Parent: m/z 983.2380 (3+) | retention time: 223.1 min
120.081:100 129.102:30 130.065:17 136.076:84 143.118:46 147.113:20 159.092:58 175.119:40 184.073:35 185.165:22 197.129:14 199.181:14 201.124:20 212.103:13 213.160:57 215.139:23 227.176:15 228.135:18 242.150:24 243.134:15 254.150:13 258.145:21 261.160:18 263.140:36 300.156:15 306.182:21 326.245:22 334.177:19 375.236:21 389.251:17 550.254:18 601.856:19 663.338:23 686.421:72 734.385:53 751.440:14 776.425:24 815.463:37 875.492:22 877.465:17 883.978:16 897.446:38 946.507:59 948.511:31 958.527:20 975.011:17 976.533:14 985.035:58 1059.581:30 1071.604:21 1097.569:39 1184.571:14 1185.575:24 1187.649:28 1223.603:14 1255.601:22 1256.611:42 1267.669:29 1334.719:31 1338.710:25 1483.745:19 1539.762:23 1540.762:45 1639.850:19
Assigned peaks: y1 +R = 175.12, y3 +TI = 389.25, y6 +PTV = 686.42, y7 +E = 815.46, y8 +M = 946.51, y9 +L = 1059.58, y10 +Q = 1187.65, y11 +F = 1334.72, b2 +[+57.0215]-LY = 334.18, b4 +SE = 550.25, b5 +L = 663.34, b6 +L = 776.43, b7 +V = 875.49, b8 +T = 976.53, b8-H2O = 958.53, b9-H2O = 1071.60, a1 = 143.12, a2 = 306.18, internal-LLV = 326.25, imm(F) = 120.08, imm(Y) = 136.08
Match: [+57.0215]-LYSELLVTLIVQALFQLMEPTVTIR
Confidence: 55%
Observed mass: 2946.692 Da

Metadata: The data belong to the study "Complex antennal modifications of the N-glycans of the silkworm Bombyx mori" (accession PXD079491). Source species: Bombyx mori. Peptides were generated by digestion with trypsin. The measurements used Q Exactive HF as the mass spectrometer and HCD for fragmentation.